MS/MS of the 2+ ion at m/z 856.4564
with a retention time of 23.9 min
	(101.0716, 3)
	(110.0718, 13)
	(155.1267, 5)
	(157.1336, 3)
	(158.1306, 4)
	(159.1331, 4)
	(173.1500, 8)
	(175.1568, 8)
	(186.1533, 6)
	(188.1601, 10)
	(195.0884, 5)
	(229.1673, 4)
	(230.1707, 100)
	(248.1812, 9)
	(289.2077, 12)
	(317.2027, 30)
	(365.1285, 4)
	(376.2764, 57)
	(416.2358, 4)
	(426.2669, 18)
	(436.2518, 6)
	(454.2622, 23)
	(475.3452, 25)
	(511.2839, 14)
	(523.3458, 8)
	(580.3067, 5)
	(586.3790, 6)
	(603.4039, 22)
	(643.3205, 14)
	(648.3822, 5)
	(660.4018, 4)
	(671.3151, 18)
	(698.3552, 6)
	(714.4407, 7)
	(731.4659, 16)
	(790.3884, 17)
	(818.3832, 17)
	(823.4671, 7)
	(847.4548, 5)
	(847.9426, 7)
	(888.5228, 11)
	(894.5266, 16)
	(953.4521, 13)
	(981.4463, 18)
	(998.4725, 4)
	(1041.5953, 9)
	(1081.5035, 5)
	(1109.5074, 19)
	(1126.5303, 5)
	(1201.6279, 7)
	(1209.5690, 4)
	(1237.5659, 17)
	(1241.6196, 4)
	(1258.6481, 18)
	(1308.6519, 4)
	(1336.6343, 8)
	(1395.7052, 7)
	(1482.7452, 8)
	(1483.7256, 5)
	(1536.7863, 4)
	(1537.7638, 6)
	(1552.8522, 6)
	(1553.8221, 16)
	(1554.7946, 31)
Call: (tmt)-SHGC(cam)FYQQVK(tmt)
ID confidence: high, 99%
Competing matches: none found
Modifications: a TMT 6/10/11-plex tag on the N-terminus, carbamidomethylation on C4 and a TMT 6/10/11-plex tag on K10
Calculated monoisotopic mass: 1710.8918 Da
Intensity explained: 75%
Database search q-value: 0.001
Species: Homo sapiens
Precursor neutral mass: 1710.898 Da
Cleavage: one end was not made by the enzyme
Peak labels: 376.2764 is y1 | 475.3452 is y2 | 603.4039 is y3 | 731.4659 is y4 | 894.5266 is y5 | 1041.5953 is y6 | 1201.6279 is y7 | 1258.6481 is y8 | 1395.7052 is y9 | 698.3552 is y9²⁺ | 317.2027 is b1 | 454.2622 is b2 | 511.2839 is b3 | 671.3151 is b4 | 818.3832 is b5 | 981.4463 is b6 | 1109.5074 is b7 | 1237.5659 is b8 | 1336.6343 is b9 | 586.3790 is y3-NH3 | 714.4407 is y4-NH3 | 1241.6196 is y8-NH3 | 436.2518 is b2-H2O | 289.2077 is a1 | 426.2669 is a2 | 643.3205 is a4 | 790.3884 is a5 | 953.4521 is a6 | 1209.5690 is a8 | 847.4548 is precursor-H2O²⁺ | 847.9426 is precursor-NH3²⁺ | 195.0884 is int HG | 365.1285 is int GC(cam)F | 101.0716 is Imm-Q | 110.0718 is Imm-H | 230.1707 is whole tag

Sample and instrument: This one is from Homo sapiens. Protease for the digest: trypsin. The peptide ions were fragmented by HCD; the mass spectrometer was Q Exactive.